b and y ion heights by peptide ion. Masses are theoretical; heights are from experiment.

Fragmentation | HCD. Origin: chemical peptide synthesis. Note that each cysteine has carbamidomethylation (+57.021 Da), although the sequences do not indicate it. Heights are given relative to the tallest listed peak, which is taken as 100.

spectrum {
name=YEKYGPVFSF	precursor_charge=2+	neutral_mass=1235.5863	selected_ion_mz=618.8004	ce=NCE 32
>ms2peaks
166.086 ... 100 (y1), 253.118 ... 94 (y2), 293.113 ... 13 (b2), 369.676 ... 5 (b6^2), 400.187 ... 10 (y3), 421.208 ... 5 (b3), 584.271 ... 9 (b4), 596.308 ... 9 (y5), 641.293 ... 8 (b5), 653.329 ... 5 (y6),
738.346 ... 3 (b6), 837.414 ... 34 (b7), 944.488 ... 30 (y8), 984.483 ... 16 (b8), 1071.515 ... 5 (b9), 1073.530 ... 8 (y9)
}

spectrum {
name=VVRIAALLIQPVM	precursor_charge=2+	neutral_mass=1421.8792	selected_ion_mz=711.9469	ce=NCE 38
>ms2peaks
150.058 ... 8 (y1), 249.127 ... 26 (y2), 346.180 ... 55 (y3), 355.245 ... 7 (b3), 362.247 ... 3 (b7^2), 418.789 ... 4 (b8^2), 468.329 ... 3 (b4), 474.238 ... 3 (y4), 539.366 ... 4 (b5), 587.887 ... 2 (b11^2),
610.404 ... 12 (b6), 723.488 ... 50 (b7), 836.572 ... 100 (b8), 949.656 ... 47 (b9), 1077.714 ... 77 (b10)
}

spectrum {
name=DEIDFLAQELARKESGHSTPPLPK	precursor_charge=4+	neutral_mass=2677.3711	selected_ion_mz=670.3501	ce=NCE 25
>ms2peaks
147.113 ... 2 (y1), 244.166 ... 7 (y2), 245.077 ... 49 (b2), 358.161 ... 10 (b3), 473.188 ... 7 (b4), 551.355 ... 2 (y5), 620.256 ... 5 (b5), 625.674 ... 5 (y17^3), 649.353 ... 24 (y18^3), 687.048 ... 24 (y19^3),
736.071 ... 27 (y20^3), 774.413 ... 100 (y21^3), 812.108 ... 80 (y22^3)
}

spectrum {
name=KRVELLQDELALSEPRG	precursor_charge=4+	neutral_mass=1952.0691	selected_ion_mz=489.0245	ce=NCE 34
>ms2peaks
165.100 ... 2 (y3^2), 232.140 ... 1 (y2), 313.703 ... 2 (b5^2), 329.193 ... 86 (y3), 329.680 ... 4 (y6^2), 370.245 ... 4 (b6^2), 434.274 ... 6 (b7^2), 458.236 ... 14 (y4), 491.788 ... 34 (b8^2), 513.314 ... 5 (b4),
542.302 ... 9 (b14^3), 545.268 ... 100 (y5), 556.309 ... 47 (b9^2), 612.851 ... 17 (b10^2), 626.398 ... 8 (b5), 648.370 ... 10 (b11^2), 658.352 ... 36 (y6), 729.389 ... 20 (y7), 739.482 ... 9 (b6), 842.473 ... 2 (y8),
867.541 ... 5 (b7), 982.568 ... 3 (b8), 1111.611 ... 6 (b9)
}

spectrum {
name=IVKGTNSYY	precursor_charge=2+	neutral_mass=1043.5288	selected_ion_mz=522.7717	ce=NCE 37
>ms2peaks
182.081 ... 100 (y1), 213.160 ... 19 (b2), 307.187 ... 2 (b6^2), 341.255 ... 2 (b3), 345.145 ... 24 (y2), 398.276 ... 3 (b4), 499.324 ... 4 (b5), 613.367 ... 11 (b6), 700.399 ... 36 (b7), 832.384 ... 37 (y7),
863.462 ... 2 (b8), 931.452 ... 10 (y8)
}

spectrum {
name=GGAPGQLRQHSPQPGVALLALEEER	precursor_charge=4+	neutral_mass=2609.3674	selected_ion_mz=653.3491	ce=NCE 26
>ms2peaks
175.119 ... 5 (y1), 186.087 ... 1 (b3), 283.140 ... 1 (b4), 304.162 ... 6 (y2), 338.169 ... 6 (y5^2), 373.688 ... 3 (y6^2), 430.230 ... 4 (y7^2), 433.204 ... 16 (y3), 486.772 ... 2 (y8^2), 490.252 ... 5 (b15^3),
523.274 ... 9 (b16^3), 546.953 ... 15 (b17^3), 562.247 ... 48 (y4), 584.648 ... 8 (b18^3), 622.343 ... 4 (b19^3), 646.022 ... 3 (b20^3), 657.837 ... 10 (b13^2), 675.331 ... 53 (y5), 706.363 ... 3 (b14^2), 734.874 ... 16 (b15^2),
746.368 ... 66 (y6), 784.408 ... 31 (b16^2), 809.103 ... 2 (y22^3), 819.927 ... 96 (b17^2), 859.452 ... 31 (y7), 873.463 ... 2 (y16^2), 876.469 ... 100 (b18^2), 933.011 ... 24 (b19^2), 968.529 ... 27 (b20^2), 972.536 ... 6 (y8),
1002.523 ... 1 (b10), 1043.573 ... 3 (y9), 1089.555 ... 3 (b11), 1314.666 ... 2 (b13)
}

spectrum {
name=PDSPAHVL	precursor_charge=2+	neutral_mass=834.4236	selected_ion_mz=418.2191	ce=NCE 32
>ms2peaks
132.102 ... 6 (y1), 213.087 ... 54 (b2), 231.170 ... 16 (y2), 268.663 ... 2 (y5^2), 300.119 ... 34 (b3), 303.138 ... 100 (b6^2), 352.672 ... 7 (b7^2), 368.229 ... 37 (y3), 397.172 ... 3 (b4), 439.266 ... 6 (y4),
468.209 ... 72 (b5), 536.319 ... 24 (y5), 605.268 ... 33 (b6), 623.351 ... 23 (y6), 738.378 ... 27 (y7)
}

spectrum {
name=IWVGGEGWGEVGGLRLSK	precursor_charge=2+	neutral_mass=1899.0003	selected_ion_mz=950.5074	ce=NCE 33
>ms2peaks
147.113 ... 18 (y1), 234.145 ... 8 (y2), 300.171 ... 100 (b2), 347.229 ... 5 (y3), 399.239 ... 4 (b3), 456.261 ... 3 (b4), 503.330 ... 8 (y4), 629.849 ... 4 (y12^2), 642.325 ... 3 (b6), 673.436 ... 9 (y6),
699.346 ... 3 (b7), 722.881 ... 3 (y14^2), 730.457 ... 34 (y7), 751.392 ... 15 (y15^2), 800.926 ... 22 (y16^2), 829.525 ... 24 (y8), 877.455 ... 3 (b17^2), 885.425 ... 4 (b8), 893.965 ... 11 (y17^2), 958.568 ... 9 (y9),
1015.589 ... 48 (y10), 1170.558 ... 4 (b11), 1201.669 ... 11 (y11), 1258.690 ... 41 (y12), 1387.733 ... 8 (y13), 1444.754 ... 13 (y14), 1501.776 ... 62 (y15), 1600.844 ... 40 (y16)
}

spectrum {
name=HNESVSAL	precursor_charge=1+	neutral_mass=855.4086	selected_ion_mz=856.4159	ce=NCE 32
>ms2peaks
252.109 ... 100 (b2), 290.171 ... 3 (y3), 381.152 ... 52 (b3), 468.184 ... 49 (b4), 476.271 ... 2 (y5), 567.252 ... 41 (b5), 605.314 ... 2 (y6), 654.284 ... 23 (b6), 719.357 ... 3 (y7), 725.321 ... 26 (b7)
}

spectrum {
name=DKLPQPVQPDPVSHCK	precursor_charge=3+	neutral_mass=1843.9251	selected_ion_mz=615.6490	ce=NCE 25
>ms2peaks
147.113 ... 2 (y1), 244.129 ... 26 (b2), 291.666 ... 5 (b5^2), 307.143 ... 4 (y2), 340.192 ... 19 (b6^2), 357.213 ... 40 (b3), 364.181 ... 46 (y6^2), 389.727 ... 21 (b7^2), 421.695 ... 1 (y7^2), 444.202 ... 3 (y3),
453.756 ... 31 (b8^2), 454.266 ... 12 (b4), 470.221 ... 65 (y8^2), 502.282 ... 1 (b9^2), 531.234 ... 11 (y4), 534.251 ... 7 (y9^2), 559.796 ... 3 (b10^2), 582.325 ... 52 (b5), 630.303 ... 3 (y5), 632.311 ... 40 (y11^2),
679.377 ... 2 (b6), 696.340 ... 3 (y12^2), 727.356 ... 64 (y6), 744.867 ... 100 (y13^2), 778.446 ... 25 (b7), 801.409 ... 24 (y14^2), 842.383 ... 5 (y7), 906.504 ... 30 (b8), 939.435 ... 84 (y8), 1067.494 ... 6 (y9),
1118.584 ... 10 (b10), 1263.615 ... 7 (y11)
}

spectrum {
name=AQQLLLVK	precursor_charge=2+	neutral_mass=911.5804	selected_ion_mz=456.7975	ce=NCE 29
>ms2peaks
147.113 ... 26 (y1), 200.103 ... 70 (b2), 246.181 ... 23 (y2), 328.162 ... 12 (b3), 359.265 ... 30 (y3), 421.279 ... 4 (y7^2), 441.246 ... 5 (b4), 472.349 ... 24 (y4), 554.330 ... 3 (b5), 585.433 ... 34 (y5),
667.414 ... 2 (b6), 713.492 ... 100 (y6), 841.551 ... 2 (y7)
}